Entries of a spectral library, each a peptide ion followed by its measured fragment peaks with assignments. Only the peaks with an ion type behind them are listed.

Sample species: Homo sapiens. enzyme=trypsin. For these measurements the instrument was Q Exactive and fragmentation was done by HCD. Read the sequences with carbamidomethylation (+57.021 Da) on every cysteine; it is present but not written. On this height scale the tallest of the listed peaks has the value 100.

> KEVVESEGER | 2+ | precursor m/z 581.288
<112.086, 11> <immonium R-NH3>
<129.111, 4> <immonium R>
<158.092, 21> <y_1-NH3+>
<159.076, 5> <int. EG-CO>
<171.149, 14> <int. VV-CO>
<175.118, 63> <y_1+>
<187.070, 12> <int. EG>
<199.070, 8> <int. ES-H2O>
<199.143, 9> <int. VV>
<201.123, 27> <int. EV-CO>
<217.081, 10> <int. ES>
<229.118, 22> <int. EV>
<240.134, 50> <b_2-H2O+>
<241.114, 19> <b_2-NH3+>
<258.143, 20> <b_2+>
<274.103, 6> <int. SEG>
<287.133, 5> <y_2-NH3+>
<328.185, 5> <int. EVV>
<329.216, 6> <a_3+>
<339.201, 17> <b_3-H2O+>
<340.185, 8> <b_3-NH3+>
<344.154, 15> <y_3-NH3+>
<357.211, 18> <b_3+>
<361.182, 31> <y_3+>
<428.284, 4> <a_4+>
<456.279, 6> <b_4+>
<490.222, 5> <y_4+>
<572.284, 7> <p-H2O++>
<572.776, 27> <p-NH3++>
<577.255, 46> <y_5+>
<688.287, 8> <y_6-H2O+>
<706.296, 52> <y_6+>
<805.366, 82> <y_7+>
<904.433, 100> <y_8+>
<1015.471, 13> <y_9-H2O+>
<1033.474, 82> <y_9+>
Probability correct: 99%

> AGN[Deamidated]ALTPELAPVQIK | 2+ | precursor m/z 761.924
<129.065, 7> <b_2+>
<129.102, 8> <y_1-H2O+>
<130.086, 4> <y_1-NH3+>
<147.112, 9> <y_1+>
<157.133, 5> <int. AL-CO>
<169.097, 8> <int. AP>
<169.133, 9> <int. PV-CO>
<181.097, 6> <int. TP-H2O>
<185.128, 5> <int. AL>
<197.128, 12> <int. PV>
<199.107, 10> <int. TP>
<215.138, 7> <int. LT>
<216.098, 4> <a_3+>
<227.102, 17> <int. PE>
<244.092, 9> <b_3+>
<287.134, 8> <a_4+>
<315.129, 16> <b_4+>
<325.186, 25> <int. PVQ>
<340.186, 11> <int. PEL>
<370.244, 5> <y_3-H2O+>
<371.229, 8> <y_3-NH3+>
<388.253, 5> <y_3+>
<396.223, 4> <int. APVQ>
<400.219, 9> <a_5+>
<411.223, 7> <int. PELA>
<428.213, 14> <b_5+>
<497.800, 6> <y_9++>
<501.265, 5> <a_6+>
<511.249, 20> <b_6-H2O+>
<529.260, 32> <b_6+>
<584.375, 36> <y_5+>
<655.414, 12> <y_6+>
<768.497, 6> <y_7+>
<994.590, 100> <y_9+>
<1095.638, 28> <y_10+>
<1208.726, 10> <y_11+>
Probability correct: 98%